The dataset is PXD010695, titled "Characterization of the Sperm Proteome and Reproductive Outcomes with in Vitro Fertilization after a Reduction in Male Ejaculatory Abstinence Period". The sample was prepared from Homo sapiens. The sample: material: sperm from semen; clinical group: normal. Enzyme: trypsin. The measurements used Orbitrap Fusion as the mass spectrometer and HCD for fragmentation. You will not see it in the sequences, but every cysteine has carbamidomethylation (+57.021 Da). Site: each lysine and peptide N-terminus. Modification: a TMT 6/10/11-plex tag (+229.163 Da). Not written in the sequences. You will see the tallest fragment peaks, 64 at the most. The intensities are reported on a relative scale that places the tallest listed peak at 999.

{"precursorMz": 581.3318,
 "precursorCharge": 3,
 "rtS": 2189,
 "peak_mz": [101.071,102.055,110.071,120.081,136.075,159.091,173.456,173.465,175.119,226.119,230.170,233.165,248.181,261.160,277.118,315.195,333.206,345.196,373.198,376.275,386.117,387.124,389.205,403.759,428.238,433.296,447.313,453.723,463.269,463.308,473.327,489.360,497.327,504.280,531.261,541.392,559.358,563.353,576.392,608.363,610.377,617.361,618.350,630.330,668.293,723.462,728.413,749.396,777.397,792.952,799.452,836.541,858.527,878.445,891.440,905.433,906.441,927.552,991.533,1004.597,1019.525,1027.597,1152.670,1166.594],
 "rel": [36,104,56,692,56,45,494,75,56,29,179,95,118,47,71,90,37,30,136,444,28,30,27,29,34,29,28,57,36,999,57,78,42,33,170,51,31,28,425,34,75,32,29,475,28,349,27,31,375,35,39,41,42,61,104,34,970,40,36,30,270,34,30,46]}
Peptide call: DADVFELFLSK, probability 99%
Formula: C76[13C]8H130N14[15N]2O23
Explained intensity: 70%
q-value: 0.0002
Source protein: Leucine-rich repeat-containing protein 72 (LRRC72, A6NJI9)
Protein's organism: Homo sapiens
Precursor neutral mass: 1740.974 Da
Marked peaks: 102.06 imm. E; 120.08 imm. F; 230.17 cleaved tag; 233.17 int LF-CO; 261.16 int LF; 277.12 int FE; 345.20 b1; 376.28 y1; 463.31 y2; 531.26 b3; 576.39 y3; 630.33 b4; 723.46 y4; 777.40 b5; 836.54 y5; 878.45 a6; 906.44 b6; 991.53 a7; 1019.53 b7; 1166.59 b8